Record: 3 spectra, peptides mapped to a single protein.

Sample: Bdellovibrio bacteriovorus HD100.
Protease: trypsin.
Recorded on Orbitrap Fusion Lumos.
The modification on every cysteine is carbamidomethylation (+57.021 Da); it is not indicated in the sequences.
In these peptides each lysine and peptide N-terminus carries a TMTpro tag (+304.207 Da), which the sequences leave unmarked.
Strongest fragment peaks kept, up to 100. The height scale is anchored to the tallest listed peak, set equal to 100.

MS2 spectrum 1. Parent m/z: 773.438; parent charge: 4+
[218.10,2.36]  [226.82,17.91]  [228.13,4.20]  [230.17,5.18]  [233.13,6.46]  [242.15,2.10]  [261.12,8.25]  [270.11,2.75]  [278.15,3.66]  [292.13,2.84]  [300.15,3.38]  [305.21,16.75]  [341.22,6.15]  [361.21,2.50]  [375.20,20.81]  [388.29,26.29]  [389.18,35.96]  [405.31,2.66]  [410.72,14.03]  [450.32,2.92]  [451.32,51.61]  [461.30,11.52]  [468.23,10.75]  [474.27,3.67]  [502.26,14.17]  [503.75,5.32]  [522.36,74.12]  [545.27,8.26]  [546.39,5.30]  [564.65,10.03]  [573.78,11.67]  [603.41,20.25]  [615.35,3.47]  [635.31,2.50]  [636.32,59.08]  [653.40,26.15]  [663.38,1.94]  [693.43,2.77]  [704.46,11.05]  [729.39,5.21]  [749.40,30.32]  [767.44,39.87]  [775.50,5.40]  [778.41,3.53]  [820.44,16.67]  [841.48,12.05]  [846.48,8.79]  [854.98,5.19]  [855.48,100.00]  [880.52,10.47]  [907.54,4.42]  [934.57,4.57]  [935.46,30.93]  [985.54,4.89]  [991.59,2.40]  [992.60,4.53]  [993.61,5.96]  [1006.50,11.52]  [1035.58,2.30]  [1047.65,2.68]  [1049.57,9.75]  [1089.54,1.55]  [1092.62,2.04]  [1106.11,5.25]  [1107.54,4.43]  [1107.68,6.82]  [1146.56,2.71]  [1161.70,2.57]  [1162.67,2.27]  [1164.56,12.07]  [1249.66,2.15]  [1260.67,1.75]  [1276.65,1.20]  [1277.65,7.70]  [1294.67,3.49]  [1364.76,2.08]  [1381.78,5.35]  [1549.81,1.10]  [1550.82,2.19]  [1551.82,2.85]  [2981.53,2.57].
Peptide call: SEDIADATGIKPYQLLNMAK
Est. probability: 0.99
Explained peaks: 451.32: y1, 522.36: y2, 653.40: y3, 767.44: y4, 880.52: y5, 993.61: y6, 1381.78: y9, 907.54: y10(2+), 992.60: y12(2+), 636.32: b3, 749.40: b4, 820.44: b5, 935.46: b6, 1006.50: b7, 1107.54: b8, 1164.56: b9, 1277.65: b10, 855.48: b11(2+), 985.54: b13(2+), 1049.57: b14(2+), 1106.11: b15(2+), 1364.76: y9-NH3, 1089.54: b8-H2O, 1146.56: b9-H2O, 846.48: b11-H2O(2+), 1249.66: a10, 228.13: internal LN, 233.13: internal PY-CO, 242.15: internal QL, 261.12: internal PY, 292.13: internal YQ, 300.15: internal DIA, 341.22: internal LLN, 389.18: internal PYQ, 502.26: internal PYQL, 546.39: internal IK, 603.41: internal GIK, 615.35: internal PYQLL, 693.43: internal KPY, 704.46: internal TGIK, 729.39: internal PYQLLN, 305.21: tag ion

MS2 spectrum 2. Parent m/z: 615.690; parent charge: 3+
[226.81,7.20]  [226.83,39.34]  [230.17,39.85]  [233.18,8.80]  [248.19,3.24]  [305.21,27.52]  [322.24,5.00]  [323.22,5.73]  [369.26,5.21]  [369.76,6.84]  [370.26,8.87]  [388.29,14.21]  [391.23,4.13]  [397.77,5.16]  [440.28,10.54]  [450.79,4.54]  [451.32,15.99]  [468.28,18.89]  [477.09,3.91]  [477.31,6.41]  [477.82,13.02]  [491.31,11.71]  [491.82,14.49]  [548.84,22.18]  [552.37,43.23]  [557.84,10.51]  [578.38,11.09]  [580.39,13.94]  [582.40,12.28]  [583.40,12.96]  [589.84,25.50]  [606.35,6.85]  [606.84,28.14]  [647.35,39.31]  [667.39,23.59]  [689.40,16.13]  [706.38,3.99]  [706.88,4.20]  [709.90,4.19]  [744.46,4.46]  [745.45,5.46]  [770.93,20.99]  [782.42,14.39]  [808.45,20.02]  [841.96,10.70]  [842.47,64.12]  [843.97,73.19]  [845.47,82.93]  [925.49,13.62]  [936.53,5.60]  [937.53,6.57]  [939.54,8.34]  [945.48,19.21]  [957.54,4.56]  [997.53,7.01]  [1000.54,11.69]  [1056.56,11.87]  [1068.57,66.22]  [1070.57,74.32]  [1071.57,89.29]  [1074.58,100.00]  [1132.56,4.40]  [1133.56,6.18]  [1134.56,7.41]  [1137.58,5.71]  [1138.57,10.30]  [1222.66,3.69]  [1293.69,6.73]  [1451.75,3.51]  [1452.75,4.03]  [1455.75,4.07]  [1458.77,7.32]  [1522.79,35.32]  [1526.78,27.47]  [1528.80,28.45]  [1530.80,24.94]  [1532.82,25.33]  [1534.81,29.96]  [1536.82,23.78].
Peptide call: YKYDDTK
Est. probability: 0.99
Explained peaks: 451.32: y1, 552.37: y2, 667.39: y3, 782.42: y4, 945.48: y5, 689.40: y6(2+), 468.28: b1, 450.79: b2(2+), 589.84: b4(2+), 1293.69: b5, 647.35: b5(2+), 440.28: a1, 305.21: tag ion

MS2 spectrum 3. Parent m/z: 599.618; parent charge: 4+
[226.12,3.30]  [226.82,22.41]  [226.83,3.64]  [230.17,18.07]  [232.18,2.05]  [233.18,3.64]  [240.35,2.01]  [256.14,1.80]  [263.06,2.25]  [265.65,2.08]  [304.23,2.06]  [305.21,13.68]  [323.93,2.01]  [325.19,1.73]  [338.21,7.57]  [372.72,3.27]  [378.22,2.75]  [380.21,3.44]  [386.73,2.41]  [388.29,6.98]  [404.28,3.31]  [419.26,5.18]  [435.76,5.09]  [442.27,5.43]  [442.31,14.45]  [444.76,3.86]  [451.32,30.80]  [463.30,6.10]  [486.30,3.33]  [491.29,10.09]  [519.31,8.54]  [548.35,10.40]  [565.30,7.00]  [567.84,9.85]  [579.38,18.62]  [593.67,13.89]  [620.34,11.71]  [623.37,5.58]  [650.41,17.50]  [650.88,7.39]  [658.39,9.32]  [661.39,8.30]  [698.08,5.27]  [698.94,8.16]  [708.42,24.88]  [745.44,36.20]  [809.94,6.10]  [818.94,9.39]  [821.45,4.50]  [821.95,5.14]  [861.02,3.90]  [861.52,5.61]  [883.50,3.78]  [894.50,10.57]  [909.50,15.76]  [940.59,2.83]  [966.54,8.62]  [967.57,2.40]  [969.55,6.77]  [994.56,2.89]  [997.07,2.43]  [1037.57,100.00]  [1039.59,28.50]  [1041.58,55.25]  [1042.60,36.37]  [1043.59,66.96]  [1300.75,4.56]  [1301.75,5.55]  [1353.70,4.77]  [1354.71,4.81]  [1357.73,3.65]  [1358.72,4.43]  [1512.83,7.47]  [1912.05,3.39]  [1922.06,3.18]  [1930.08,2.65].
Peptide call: VDRPQVTVTPDKK
Est. probability: 0.99
Explained peaks: 451.32: y1, 442.31: y2(2+), 548.35: y4(2+), 698.94: y7(2+), 861.02: y10(2+), 404.28: b1, 519.31: b2, 338.21: b3(2+), 386.73: b4(2+), 1300.75: b9, 650.88: b9(2+), 1512.83: b11, 658.39: b3-NH3, 378.22: b4-NH3(2+), 883.50: b5-NH3, 491.29: b6-H2O(2+), 305.21: tag ion, 861.52: y10(2+)+i, 1301.75: b9+i

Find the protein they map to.
Outer membrane protein assembly factor BamA (Bd1493, Q6MMX9).

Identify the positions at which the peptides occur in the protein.
SEDIADATGIKPYQLLNMAK (135-154), VDRPQVTVTPDKK (266-278), YKYDDTK (551-557).

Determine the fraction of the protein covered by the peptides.
40 of 799 residues (5%).